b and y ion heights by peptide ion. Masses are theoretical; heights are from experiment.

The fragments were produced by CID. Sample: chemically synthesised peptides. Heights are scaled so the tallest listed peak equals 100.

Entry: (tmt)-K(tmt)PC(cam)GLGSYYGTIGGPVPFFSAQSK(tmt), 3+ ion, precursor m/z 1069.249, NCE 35
376.28 [3.0] = y1 / 463.31 [4.0] = y2 / 507.81 [1.0] = b5++ / 536.32 [1.0] = b6++ / 570.82 [15.0] = y8++
579.84 [2.0] = b7++ / 587.43 [8.0] = b1 / 591.37 [5.0] = y3 / 661.37 [7.0] = b8++ / 662.40 [6.0] = y4
668.88 [4.0] = y10++ / 697.39 [6.0] = y11++ / 725.90 [6.0] = y12++ / 742.90 [5.0] = b9++ / 749.44 [12.0] = y5
771.41 [6.0] = b10++ / 782.44 [3.0] = y13++ / 821.94 [31.0] = b11++ / 861.47 [3.0] = y15++ / 878.48 [43.0] = b12++
896.50 [11.0] = y6 / 901.53 [1.0] = b4 / 906.99 [16.0] = b13++ / 935.50 [37.0] = b14++ / 943.01 [2.0] = y16++
984.03 [3.0] = b15++ / 1014.62 [4.0] = b5 / 1024.54 [8.0] = y17++ / 1033.56 [100.0] = b16++ / 1043.57 [4.0] = y7
1096.56 [1.0] = y19++ / 1140.63 [63.0] = y8 / 1153.11 [1.0] = y20++ / 1155.62 [10.0] = b18++ / 1158.67 [2.0] = b7
1229.16 [6.0] = b19++ / 1239.69 [2.0] = y9 / 1272.67 [3.0] = b20++ / 1308.19 [2.0] = b21++ / 1310.16 [4.0] = y23++
1321.73 [4.0] = b8 / 1336.75 [16.0] = y10 / 1372.22 [4.0] = b22++ / 1393.77 [10.0] = y11 / 1415.74 [4.0] = b23++
1450.79 [34.0] = y12 / 1484.80 [5.0] = b9 / 1541.82 [3.0] = b10 / 1563.87 [3.0] = y13 / 1642.87 [3.0] = b11
1664.92 [1.0] = y14 / 1721.94 [3.0] = y15 / 1755.95 [7.0] = b12 / 1812.97 [4.0] = b13 / 1869.99 [4.0] = b14

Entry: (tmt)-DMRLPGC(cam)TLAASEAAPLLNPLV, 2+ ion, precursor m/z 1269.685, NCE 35
442.27 [3.0] = y4 / 632.34 [7.5] = b3 / 708.37 [4.5] = b11++ / 745.42 [10.4] = b4 / 751.89 [7.5] = b12++
765.49 [22.4] = y7 / 816.41 [28.4] = b13++ / 836.52 [4.5] = y8 / 851.93 [52.2] = b14++ / 887.44 [100.0] = b15++
899.50 [1.5] = b6 / 935.97 [22.4] = b16++ / 992.51 [67.2] = b17++ / 1049.06 [56.7] = b18++ / 1097.59 [19.4] = y21++
1106.08 [100.0] = b19++ / 1123.64 [1.5] = y11 / 1154.60 [26.9] = b20++ / 1160.58 [3.0] = b8 / 1194.67 [1.5] = y12
1211.15 [41.8] = b21++ / 1273.66 [3.0] = b9 / 1344.70 [14.9] = b10 / 1415.73 [17.9] = b11 / 1502.77 [6.0] = b12
1631.81 [16.4] = b13 / 1639.87 [1.5] = y16 / 1702.85 [17.9] = b14 / 1773.88 [80.6] = b15 / 1793.95 [3.0] = y18
1984.02 [6.0] = b17

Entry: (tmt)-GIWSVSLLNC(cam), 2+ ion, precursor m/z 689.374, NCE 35
293.09 [42.0] = y2 / 400.28 [17.0] = b2 / 406.18 [28.0] = y3 / 519.26 [12.0] = y4 / 586.36 [11.0] = b3
606.29 [46.0] = y5 / 673.39 [19.0] = b4 / 705.36 [8.0] = y6 / 772.46 [58.0] = b5 / 792.39 [6.0] = y7
859.49 [13.0] = b6 / 972.57 [42.0] = b7 / 978.47 [17.0] = y8 / 1085.66 [100.0] = b8 / 1091.56 [1.0] = y9
1199.70 [21.0] = b9

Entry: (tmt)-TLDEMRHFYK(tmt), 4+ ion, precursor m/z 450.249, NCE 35
270.17 [3.0] = y2++ / 331.22 [5.0] = b1 / 343.71 [18.0] = y3++ / 370.87 [46.0] = y6+++ / 371.53 [47.0] = b7+++
376.28 [100.0] = y1 / 412.24 [2.0] = y4++ / 413.89 [88.0] = y7+++ / 420.55 [13.0] = b8+++ / 444.30 [6.0] = b2
474.91 [11.0] = b9+++ / 488.26 [20.0] = b6++ / 490.29 [11.0] = y5++ / 539.34 [50.0] = y2 / 555.81 [17.0] = y6++
556.79 [86.0] = b7++ / 559.33 [50.0] = b3 / 620.33 [8.0] = y7++ / 630.32 [47.0] = b8++ / 677.84 [6.0] = y8++
686.41 [4.0] = y3 / 688.37 [23.0] = b4 / 975.51 [1.0] = b6

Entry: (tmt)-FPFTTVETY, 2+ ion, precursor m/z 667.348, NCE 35
283.13 [46.4] = y2 / 377.24 [17.9] = b1 / 412.17 [28.6] = y3 / 511.24 [7.1] = y4 / 612.29 [7.1] = y5
621.36 [21.4] = b3 / 713.34 [14.3] = y6 / 722.41 [14.3] = b4 / 823.46 [25.0] = b5 / 922.52 [100.0] = b6
957.46 [14.3] = y8 / 1051.57 [100.0] = b7 / 1152.61 [10.7] = b8

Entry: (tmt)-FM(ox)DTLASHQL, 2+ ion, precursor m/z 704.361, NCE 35
260.16 [3.0] = y2 / 377.24 [2.0] = b1 / 397.22 [8.0] = y3 / 484.25 [7.0] = y4 / 516.24 [20.0] = y9++
524.27 [3.0] = b2 / 555.29 [7.0] = y5 / 574.78 [30.0] = b8++ / 638.81 [100.0] = b9++ / 639.30 [82.0] = b3
668.37 [3.0] = y6 / 740.35 [4.0] = b4 / 769.42 [16.0] = y7 / 853.43 [11.0] = b5 / 924.47 [24.0] = b6
1011.50 [24.0] = b7 / 1031.48 [5.0] = y9 / 1148.56 [13.0] = b8